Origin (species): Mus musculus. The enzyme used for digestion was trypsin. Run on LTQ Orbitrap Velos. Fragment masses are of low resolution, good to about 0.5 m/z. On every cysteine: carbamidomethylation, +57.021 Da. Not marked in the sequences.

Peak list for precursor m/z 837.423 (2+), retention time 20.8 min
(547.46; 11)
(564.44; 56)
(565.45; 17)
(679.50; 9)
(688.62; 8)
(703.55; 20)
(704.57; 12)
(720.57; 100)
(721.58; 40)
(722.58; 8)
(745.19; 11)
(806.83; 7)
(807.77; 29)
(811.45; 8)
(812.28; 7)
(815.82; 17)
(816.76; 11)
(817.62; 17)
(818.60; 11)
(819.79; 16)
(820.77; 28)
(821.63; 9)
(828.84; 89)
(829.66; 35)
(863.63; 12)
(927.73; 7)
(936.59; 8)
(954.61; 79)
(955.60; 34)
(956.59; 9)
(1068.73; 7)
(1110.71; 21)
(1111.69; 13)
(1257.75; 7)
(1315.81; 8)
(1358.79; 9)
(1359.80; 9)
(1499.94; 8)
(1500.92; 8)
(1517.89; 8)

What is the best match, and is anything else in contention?
GKITFYEDRGFQGR, near certain, 99%

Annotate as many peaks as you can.
| m/z | ion |
|---|---|
| 547.46 | b5 |
| 564.44 | y5 |
| 565.45 | y5 isotope |
| 679.50 | y11-H2O 2+ |
| 688.62 | y11 2+ |
| 703.55 | y6-NH3 |
| 704.57 | y6-NH3 isotope |
| 720.57 | y6 |
| 721.58 | y6 isotope |
| 745.19 | y12 2+ |
| 817.62 | y7-H2O |
| 818.60 | y7-H2O isotope |
| 828.84 | precursor-H2O 2+ |
| 936.59 | b8-H2O |
| 954.61 | b8 |
| 955.60 | b8 isotope |
| 1110.71 | b9 |
| 1111.69 | b9 isotope |
| 1257.75 | y10-NH3 |
| 1358.79 | y11-NH3 |
| 1359.80 | y11-NH3 isotope |
| 1499.94 | b13 |
| 1500.92 | b13 isotope |

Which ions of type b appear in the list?
b5, b8, b9 and b13.

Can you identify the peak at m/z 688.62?
m/z 688.62 is assigned as y11 2+, that is, the last 11 residues (TFYEDRGFQGR), charge 2+.